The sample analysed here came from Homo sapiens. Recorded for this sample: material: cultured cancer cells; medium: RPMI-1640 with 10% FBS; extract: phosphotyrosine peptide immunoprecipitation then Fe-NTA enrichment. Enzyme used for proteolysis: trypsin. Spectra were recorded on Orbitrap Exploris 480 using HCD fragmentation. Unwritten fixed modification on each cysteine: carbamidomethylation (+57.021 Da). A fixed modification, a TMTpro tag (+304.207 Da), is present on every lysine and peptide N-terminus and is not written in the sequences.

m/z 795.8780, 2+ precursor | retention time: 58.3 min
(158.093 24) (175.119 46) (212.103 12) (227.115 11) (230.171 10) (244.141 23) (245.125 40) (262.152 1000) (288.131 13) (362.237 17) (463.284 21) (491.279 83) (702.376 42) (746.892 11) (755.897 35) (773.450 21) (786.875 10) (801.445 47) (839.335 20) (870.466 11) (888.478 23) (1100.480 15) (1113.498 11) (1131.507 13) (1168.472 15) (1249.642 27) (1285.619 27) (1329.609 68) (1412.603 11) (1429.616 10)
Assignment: unassigned
Neutral mass: 1589.741 Da